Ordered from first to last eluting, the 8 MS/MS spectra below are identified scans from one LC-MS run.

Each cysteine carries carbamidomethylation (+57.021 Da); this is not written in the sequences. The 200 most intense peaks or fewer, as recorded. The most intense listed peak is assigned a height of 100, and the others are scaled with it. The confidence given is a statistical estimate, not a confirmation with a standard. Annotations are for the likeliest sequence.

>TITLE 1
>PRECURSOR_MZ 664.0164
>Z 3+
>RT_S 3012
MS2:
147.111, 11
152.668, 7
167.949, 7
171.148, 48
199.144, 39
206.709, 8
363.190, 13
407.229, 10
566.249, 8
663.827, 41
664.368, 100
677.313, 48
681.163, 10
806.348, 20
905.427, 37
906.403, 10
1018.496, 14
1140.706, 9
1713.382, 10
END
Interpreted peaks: 147.111 = y1 +K, 363.190 = y3 +TD, 677.313 = y7, 806.348 = y8 +E, 905.427 = y9 +V, 1018.496 = y10 +I, 199.144 = b2 +VV, 171.148 = a2
Rank 1: VVVTKENTTIVEGAGETDK
Conf.: fairly high, 90%
Chemical formula: C84H144N22O33
Matched intensity: 51%
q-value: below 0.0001
Organism: Bacillus subtilis
Precursor neutral mass: 1989.027 Da
Order not shown by the fragments: V3-T9, G13-E16, T17-D18

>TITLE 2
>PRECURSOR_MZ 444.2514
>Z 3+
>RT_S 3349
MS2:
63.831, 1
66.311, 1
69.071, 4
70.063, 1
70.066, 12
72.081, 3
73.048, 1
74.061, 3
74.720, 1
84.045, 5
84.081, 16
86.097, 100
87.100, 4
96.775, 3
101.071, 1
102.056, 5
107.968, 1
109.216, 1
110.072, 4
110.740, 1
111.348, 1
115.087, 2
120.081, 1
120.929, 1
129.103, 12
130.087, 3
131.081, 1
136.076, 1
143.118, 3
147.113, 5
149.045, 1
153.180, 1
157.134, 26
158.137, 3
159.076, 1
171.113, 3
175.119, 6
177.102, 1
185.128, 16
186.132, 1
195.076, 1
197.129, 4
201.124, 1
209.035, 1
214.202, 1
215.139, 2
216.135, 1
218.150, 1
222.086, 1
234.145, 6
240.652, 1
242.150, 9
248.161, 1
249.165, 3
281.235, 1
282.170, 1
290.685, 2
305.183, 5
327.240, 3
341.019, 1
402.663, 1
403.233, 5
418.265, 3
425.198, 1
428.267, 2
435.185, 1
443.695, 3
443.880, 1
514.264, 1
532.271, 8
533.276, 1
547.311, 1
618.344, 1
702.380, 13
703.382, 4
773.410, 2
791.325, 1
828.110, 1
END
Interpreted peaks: 147.113 = y1 +K, 74.061 = y1(2+), 234.145 = y2 +S, 305.183 = y3 +A, 418.265 = y4 +I, 547.311 = y5 +E, 618.344 = y6 +A, 428.267 = b3 +KIW, 129.103 = y1-H2O, 130.087 = y1-NH3, 216.135 = y2-H2O, 201.124 = y4-NH3(2+), 131.081 = internal SA-CO, 157.134 = internal IA-CO, 159.076 = internal SA, 185.128 = internal IA, 70.066 = imm(P), 84.045 = imm(E-H2O), 84.081 = imm(K-NH3), 86.097 = imm(L/I), 102.056 = imm(E), 87.100 = imm(L/I) 13C, 158.137 = internal IA-CO 13C, 186.132 = internal IA 13C
Rank 1: KIWPTSAEIASK
Conf.: fairly high, 90%
Chemical formula: C61H99N15O18
Matched intensity: 67%
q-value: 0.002
Organism: Bacillus subtilis
Precursor neutral mass: 1329.732 Da
Order not shown by the fragments: K1-W3, P4-S6

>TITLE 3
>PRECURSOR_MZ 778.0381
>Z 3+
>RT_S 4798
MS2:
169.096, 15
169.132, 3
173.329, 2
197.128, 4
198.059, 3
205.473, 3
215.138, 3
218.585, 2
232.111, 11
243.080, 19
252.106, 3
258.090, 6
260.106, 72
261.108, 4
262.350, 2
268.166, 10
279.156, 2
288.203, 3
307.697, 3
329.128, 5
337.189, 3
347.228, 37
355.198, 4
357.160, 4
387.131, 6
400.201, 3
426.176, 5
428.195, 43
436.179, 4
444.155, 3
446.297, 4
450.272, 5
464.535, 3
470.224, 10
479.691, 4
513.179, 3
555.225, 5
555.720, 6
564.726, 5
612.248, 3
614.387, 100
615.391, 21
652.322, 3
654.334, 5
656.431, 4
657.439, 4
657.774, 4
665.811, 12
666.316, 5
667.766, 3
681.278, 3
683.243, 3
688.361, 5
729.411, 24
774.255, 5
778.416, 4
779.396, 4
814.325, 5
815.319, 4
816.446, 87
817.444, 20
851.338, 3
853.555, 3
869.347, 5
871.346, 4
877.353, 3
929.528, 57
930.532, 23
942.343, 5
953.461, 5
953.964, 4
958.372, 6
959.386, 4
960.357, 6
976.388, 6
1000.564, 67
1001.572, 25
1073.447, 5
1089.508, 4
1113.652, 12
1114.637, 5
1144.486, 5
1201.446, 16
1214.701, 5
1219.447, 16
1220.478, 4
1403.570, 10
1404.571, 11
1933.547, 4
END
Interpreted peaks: 347.228 = y3 +SIK, 446.297 = y4 +V, 614.387 = y6 +PA, 307.697 = y6(2+), 729.411 = y7 +D, 816.446 = y8 +S, 929.528 = y9 +I, 1000.564 = y10 +A, 1113.652 = y11 +L, 1214.701 = y12 +T, 260.106 = b2 +VC, 357.160 = b3 +P, 428.195 = b4 +A, 814.325 = b7 +PCE, 871.346 = b8 +G, 958.372 = b9 +S, 1219.447 = b11 +CT, 1403.570 = b13 +LA, 215.138 = y4-NH3(2+), 1201.446 = b11-H2O, 232.111 = a2, 400.201 = a4, 169.096 = internal PA, 258.090 = internal CP, 268.166 = internal PAV, 329.128 = internal CPA, 355.198 = internal PAVS, 387.131 = internal PCE, 444.155 = internal PCEG, 555.225 = internal PAPCE, 612.248 = internal PAPCEG, 261.108 = b2 13C, 615.391 = y6 13C, 817.444 = y8 13C, 930.532 = y9 13C, 1001.572 = y10 13C, 1404.571 = b13 13C
Rank 1: VCPAPCEGSCTLAISDPAVSIK
Conf.: high, 99%
Chemical formula: C97H162N26O34S3
Matched intensity: 76%
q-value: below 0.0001
Organism: Bacillus subtilis
Precursor neutral mass: 2331.092 Da
Order not shown by the fragments: V1-C2, P5-E7, P17-A18, S20-K22

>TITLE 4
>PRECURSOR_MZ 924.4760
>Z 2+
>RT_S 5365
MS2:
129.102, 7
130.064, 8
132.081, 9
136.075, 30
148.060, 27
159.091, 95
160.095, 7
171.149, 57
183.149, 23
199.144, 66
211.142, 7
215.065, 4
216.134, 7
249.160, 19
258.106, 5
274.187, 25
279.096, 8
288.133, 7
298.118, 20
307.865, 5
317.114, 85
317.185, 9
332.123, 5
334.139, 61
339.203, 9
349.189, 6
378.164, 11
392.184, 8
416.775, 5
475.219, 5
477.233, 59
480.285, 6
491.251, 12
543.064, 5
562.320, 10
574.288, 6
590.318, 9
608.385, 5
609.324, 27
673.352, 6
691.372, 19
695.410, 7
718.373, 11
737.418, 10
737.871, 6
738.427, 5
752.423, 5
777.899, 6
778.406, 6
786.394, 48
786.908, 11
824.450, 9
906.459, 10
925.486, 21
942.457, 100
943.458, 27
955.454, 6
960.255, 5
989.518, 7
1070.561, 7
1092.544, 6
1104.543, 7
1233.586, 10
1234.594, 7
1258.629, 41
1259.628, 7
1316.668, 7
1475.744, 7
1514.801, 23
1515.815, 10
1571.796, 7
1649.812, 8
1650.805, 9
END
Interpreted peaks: 148.060 = y1 +E, 334.139 = y2 +W, 942.457 = y8, 1070.561 = y9 +K, 1258.629 = y11 +TS, 1649.812 = y14 +YDI, 199.144 = b2 +VV, 477.233 = b4 +YD, 590.318 = b5 +I, 691.372 = b6 +T, 778.406 = b7 +S, 1514.801 = b14, 673.352 = b6-H2O, 171.149 = a2, 562.320 = a5, 216.134 = internal SK, 279.096 = internal YD, 378.164 = internal VYD, 392.184 = internal YDI, 480.285 = internal PPATI, 491.251 = internal VYDI, 609.324 = internal PPATIE, 136.075 = imm(Y), 159.091 = imm(W), 160.095 = imm(W) 13C, 943.458 = y8 13C, 1259.628 = y11 13C, 1515.815 = b14 13C, 1650.805 = y14 13C
Rank 1: VVYDITSKPPATIEWE
Conf.: high, 99%
Chemical formula: C86H130N18O27
Matched intensity: 60%
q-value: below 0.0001
Organism: Bacillus subtilis
Precursor neutral mass: 1846.937 Da
Order not shown by the fragments: Y3-D4, P9-E14

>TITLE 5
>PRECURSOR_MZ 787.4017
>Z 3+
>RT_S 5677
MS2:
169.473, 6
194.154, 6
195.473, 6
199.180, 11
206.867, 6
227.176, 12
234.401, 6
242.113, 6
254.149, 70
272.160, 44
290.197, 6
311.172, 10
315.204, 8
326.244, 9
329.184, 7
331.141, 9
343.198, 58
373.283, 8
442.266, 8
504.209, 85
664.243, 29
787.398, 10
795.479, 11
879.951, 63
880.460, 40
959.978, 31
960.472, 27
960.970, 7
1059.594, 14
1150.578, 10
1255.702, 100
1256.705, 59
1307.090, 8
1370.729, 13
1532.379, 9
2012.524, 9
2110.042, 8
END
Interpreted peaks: 373.283 = y3 +IIK, 795.479 = y7, 1059.594 = y9 +TY, 1255.702 = y11 +PV, 1370.729 = y12 +D, 879.951 = y16(2+), 959.978 = y17(2+) +C, 272.160 = b3 +ASI, 343.198 = b4 +A, 442.266 = b5 +V, 254.149 = b3-H2O, 315.204 = a4, 199.180 = internal II-CO, 227.176 = internal II, 242.113 = internal PGS, 504.209 = internal PGSFD, 880.460 = y16(2+) 13C, 960.472 = y17(2+) 13C, 960.970 = y17(2+) 13C2, 1256.705 = y11 13C
Rank 1: ASIAVCPGSFDPVTYGHLDIIK
Conf.: fairly high, 90%
Chemical formula: C107H166N26O32S
Matched intensity: 81%
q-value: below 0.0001
Organism: Bacillus subtilis
Precursor neutral mass: 2359.183 Da
Order not shown by the fragments: A1-I3, P7-F10, P12-V13, T14-Y15, G16-D19, I20-K22

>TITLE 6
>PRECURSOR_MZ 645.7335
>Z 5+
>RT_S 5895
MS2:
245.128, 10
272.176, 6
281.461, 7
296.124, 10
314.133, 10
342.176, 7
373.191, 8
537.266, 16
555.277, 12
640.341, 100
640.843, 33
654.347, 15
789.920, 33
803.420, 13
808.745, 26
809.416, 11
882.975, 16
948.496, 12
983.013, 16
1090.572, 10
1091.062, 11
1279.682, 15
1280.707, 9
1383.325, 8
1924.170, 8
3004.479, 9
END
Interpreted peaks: 803.420 = y7, 1279.682 = y11, 640.341 = y11(2+), 789.920 = y13(2+) +WL, 882.975 = y15(2+) +SV, 983.013 = y17(2+) +AE, 1090.572 = y19(2+) +SQ, 808.745 = y21(3+) +PF, 555.277 = b6, 654.347 = b7 +V, 537.266 = b6-H2O, 245.128 = internal FP, 296.124 = internal PDT-H2O, 314.133 = internal PDT, 640.843 = y11(2+) 13C
Rank 1: VAAPDTVFPFSQAESVWLPNHKDVLETAR
Conf.: fairly high, 90%
Chemical formula: C147H222N38O44
Matched intensity: 78%
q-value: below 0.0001
Organism: Bacillus subtilis
Precursor neutral mass: 3223.631 Da
Order not shown by the fragments: V1-T6, P9-F10, S11-Q12, A13-E14, S15-V16, W17-L18, P19-K22, D23-R29

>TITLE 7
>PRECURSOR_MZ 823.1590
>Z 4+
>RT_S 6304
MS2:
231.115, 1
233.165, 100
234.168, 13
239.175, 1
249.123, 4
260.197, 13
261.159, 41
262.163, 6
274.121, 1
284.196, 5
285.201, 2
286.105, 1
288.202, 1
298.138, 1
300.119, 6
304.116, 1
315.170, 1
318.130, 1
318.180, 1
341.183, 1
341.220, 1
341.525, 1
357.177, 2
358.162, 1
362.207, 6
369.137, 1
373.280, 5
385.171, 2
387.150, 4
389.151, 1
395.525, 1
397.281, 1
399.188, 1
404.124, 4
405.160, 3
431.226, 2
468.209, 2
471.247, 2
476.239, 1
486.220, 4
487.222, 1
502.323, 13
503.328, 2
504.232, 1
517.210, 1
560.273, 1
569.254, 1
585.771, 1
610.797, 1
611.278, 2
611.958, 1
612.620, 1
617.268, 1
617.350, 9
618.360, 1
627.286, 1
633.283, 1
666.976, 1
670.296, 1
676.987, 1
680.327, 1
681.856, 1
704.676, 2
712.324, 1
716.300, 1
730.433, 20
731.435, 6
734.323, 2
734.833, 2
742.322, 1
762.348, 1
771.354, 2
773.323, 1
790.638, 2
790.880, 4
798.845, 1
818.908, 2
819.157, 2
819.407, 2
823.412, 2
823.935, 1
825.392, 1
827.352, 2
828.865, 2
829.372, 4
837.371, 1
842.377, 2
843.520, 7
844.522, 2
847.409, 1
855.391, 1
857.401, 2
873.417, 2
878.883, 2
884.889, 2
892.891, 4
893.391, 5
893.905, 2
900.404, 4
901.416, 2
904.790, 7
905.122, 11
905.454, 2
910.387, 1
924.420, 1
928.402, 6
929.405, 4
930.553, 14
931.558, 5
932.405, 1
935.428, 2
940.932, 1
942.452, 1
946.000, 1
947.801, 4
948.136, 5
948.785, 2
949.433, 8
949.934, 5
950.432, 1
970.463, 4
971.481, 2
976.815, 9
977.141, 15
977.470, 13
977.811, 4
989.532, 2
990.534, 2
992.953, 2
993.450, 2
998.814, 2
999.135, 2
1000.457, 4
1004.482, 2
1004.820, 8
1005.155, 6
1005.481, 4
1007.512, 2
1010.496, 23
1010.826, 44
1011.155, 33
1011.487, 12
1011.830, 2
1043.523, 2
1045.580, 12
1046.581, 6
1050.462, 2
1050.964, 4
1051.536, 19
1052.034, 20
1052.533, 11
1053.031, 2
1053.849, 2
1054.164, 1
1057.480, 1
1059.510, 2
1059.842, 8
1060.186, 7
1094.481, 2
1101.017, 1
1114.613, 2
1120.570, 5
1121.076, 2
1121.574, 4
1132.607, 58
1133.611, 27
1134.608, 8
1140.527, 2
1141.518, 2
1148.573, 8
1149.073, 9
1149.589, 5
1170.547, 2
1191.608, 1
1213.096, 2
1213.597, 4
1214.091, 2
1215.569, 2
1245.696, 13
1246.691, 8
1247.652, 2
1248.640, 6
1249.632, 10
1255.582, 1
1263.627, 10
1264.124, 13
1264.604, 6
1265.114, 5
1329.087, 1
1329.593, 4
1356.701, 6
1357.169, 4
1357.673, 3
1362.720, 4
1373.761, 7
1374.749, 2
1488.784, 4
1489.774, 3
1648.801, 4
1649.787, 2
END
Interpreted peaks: 260.197 = y2 +LK, 373.280 = y3 +I, 502.323 = y4 +E, 617.350 = y5 +D, 730.433 = y6 +L, 843.520 = y7 +I, 930.553 = y8 +S, 1045.580 = y9 +D, 1132.607 = y10 +S, 1245.696 = y11 +I, 1373.761 = y12 +Q, 1488.784 = y13 +D, 1648.801 = y14 +C, 1051.536 = y18(2+), 1148.573 = y20(2+) +GH, 1213.096 = y21(2+) +E, 1263.627 = y22(2+) +T, 904.790 = y24(3+) +SV, 947.801 = y25(3+) +E, 976.815 = y26(3+) +S, 1010.496 = y27(3+) +T, 1059.510 = y28(3+) +F, 261.159 = b2 +LF, 362.207 = b3 +T, 1114.613 = y10-H2O, 431.226 = b4-H2O, 560.273 = b5-H2O, 847.409 = b8-H2O, 1170.547 = b11-H2O, 585.771 = b11-H2O(2+), 233.165 = a2, 818.908 = precursor-NH3(4+), 231.115 = internal FT-H2O, 249.123 = internal FT, 274.121 = internal IC, 286.105 = internal SES-H2O, 300.119 = internal TSE-H2O, 304.116 = internal SES, 318.130 = internal TSE, 341.183 = internal PDK, 357.177 = internal DQI, 358.162 = internal LDE, 389.151 = internal ICD, 404.124 = internal CDQ, 405.160 = internal TSES, 471.247 = internal ILDE, 517.210 = internal ICDQ, 234.168 = a2 13C, 262.163 = b2 13C, 503.328 = y4 13C, 731.435 = y6 13C, 819.157 = precursor-NH3(4+) 13C, 819.407 = precursor-NH3(4+) 13C2, 844.522 = y7 13C, 905.122 = y24(3+) 13C, 905.454 = y24(3+) 13C2, 931.558 = y8 13C, 948.136 = y25(3+) 13C, 977.141 = y26(3+) 13C, 977.470 = y26(3+) 13C2, 977.811 = y26(3+) 13C3, 1010.826 = y27(3+) 13C, 1011.155 = y27(3+) 13C2, 1011.487 = y27(3+) 13C3, 1046.581 = y9 13C, 1052.034 = y18(2+) 13C, 1052.533 = y18(2+) 13C2, 1053.031 = y18(2+) 13C3, 1133.611 = y10 13C, 1134.608 = y10 13C2, 1149.073 = y20(2+) 13C, 1213.597 = y21(2+) 13C, 1214.091 = y21(2+) 13C2, 1246.691 = y11 13C, 1264.124 = y22(2+) 13C, 1489.774 = y13 13C
Rank 1: LFTSESVTEGHPDKICDQISDSILDEILK
Conf.: high, 99%
Chemical formula: C142H229N35O52S
Matched intensity: 71%
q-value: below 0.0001
Organism: Bacillus subtilis
Precursor neutral mass: 3288.607 Da
Order not shown by the fragments: S6-V7, G10-H11, P12-I15, L28-K29

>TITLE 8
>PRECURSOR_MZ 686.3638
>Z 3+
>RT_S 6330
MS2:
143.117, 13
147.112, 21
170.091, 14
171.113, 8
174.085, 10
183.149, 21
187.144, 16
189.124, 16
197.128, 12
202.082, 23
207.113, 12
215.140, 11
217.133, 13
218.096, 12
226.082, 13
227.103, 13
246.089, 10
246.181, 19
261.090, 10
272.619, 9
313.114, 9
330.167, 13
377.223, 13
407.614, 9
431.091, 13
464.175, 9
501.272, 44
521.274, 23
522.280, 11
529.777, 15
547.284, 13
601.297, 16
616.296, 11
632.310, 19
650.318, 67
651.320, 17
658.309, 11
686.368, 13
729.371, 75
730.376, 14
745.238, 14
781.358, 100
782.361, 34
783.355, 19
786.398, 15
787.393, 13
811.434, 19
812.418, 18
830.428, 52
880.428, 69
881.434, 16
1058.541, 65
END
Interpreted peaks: 189.124 = y2 +IG, 501.272 = b5, 616.296 = b6 +D, 729.371 = b7 +I, 830.428 = b8 +T, 1058.541 = b10 +ID, 529.777 = b10(2+), 171.113 = y2-H2O, 812.418 = b8-H2O, 686.368 = precursor(3+), 330.167 = internal DIT, 730.376 = b7 13C
Rank 1: SGDKIDITIDPIGTLSNQIG
Conf.: fairly high, 90%
Chemical formula: C88H149N23O33
Matched intensity: 31%
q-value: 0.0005
Organism: Bacillus subtilis
Precursor neutral mass: 2056.070 Da
Order not shown by the fragments: S1-I5, I9-D10, P11-Q18, I19-G20

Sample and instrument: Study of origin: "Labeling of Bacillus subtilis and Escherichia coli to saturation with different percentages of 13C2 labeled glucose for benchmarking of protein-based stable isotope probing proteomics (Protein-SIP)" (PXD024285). Species listed for the study: Escherichia coli and Bacillus subtilis subsp. subtilis 6051-HGW. Benchmark for protein-based stable isotope probing: Escherichia coli and Bacillus subtilis pure cultures were grown to saturation labeling with glucose in which 0 to 10% was replaced by single-carbon labeled 13C2 glucose (eight levels, triplicate cultures). Proteomes were measured to test algorithms estimating 13C content of peptides. Cell pellets lysed in SDS/DTT buffer at 95 °C, FASP tryptic digestion; 400-800 ng peptides on C18 precolumn and 50 cm PepMap C18 column, 140 min gradient, Q Exactive Plus, MS1 resolution 70,000, data-dependent MS/MS. The sample: strain: ATCC 6051; material: cells; medium: Bacillus minimal medium with glucose; treatment: glucose-2-13C labeling; dose: 0% 13C2 glucose (natural abundance). Digestion was done with trypsin. The fragmentation method was HCD, and the measurements were made on Q Exactive Plus.